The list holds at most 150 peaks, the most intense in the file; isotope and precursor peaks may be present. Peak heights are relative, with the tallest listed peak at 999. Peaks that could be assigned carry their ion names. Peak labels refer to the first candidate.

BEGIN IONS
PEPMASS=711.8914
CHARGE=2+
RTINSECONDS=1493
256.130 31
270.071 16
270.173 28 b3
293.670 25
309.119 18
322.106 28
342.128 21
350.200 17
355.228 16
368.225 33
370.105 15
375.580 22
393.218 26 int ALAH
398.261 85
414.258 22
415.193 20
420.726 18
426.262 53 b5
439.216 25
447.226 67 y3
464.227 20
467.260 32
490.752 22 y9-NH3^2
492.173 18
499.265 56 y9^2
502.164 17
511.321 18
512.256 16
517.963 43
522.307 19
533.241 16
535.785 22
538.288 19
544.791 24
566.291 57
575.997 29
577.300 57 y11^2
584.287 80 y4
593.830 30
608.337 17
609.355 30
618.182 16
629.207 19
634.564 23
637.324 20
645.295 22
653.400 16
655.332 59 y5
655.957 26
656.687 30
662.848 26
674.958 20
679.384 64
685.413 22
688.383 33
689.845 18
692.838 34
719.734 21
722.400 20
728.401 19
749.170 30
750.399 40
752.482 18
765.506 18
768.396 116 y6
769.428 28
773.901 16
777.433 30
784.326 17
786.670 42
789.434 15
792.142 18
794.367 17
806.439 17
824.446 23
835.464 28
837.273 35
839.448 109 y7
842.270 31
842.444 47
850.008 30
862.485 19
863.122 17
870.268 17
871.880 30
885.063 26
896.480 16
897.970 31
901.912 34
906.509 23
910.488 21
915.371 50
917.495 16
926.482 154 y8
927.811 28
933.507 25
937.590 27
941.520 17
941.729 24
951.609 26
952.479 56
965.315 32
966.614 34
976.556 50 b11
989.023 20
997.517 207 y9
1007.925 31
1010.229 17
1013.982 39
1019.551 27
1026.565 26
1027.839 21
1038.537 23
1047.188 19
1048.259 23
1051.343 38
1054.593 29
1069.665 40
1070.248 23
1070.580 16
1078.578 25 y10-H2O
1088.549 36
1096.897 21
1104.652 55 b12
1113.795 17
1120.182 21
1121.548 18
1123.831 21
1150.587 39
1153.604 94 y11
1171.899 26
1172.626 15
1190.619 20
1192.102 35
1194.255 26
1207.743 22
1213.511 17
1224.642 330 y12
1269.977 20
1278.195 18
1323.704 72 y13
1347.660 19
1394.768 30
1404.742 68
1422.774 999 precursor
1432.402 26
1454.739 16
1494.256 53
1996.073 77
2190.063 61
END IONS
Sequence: VVAGVASALAHKYH
Confidence: 99%
Mods: none
Formula: C65H103N19O17
Calculated mass: 1421.7779 Da
Matched intensity: 43%
Bond coverage: 11 of 13
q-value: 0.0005

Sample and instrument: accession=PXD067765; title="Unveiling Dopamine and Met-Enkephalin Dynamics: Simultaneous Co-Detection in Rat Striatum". The analysed material came from Rattus norvegicus. Conditions of this sample: material: striatal slice releasate; extract: C18 microbead capture. The peptides were analyzed without enzymatic digestion. MS instrument: timsTOF Pro 2.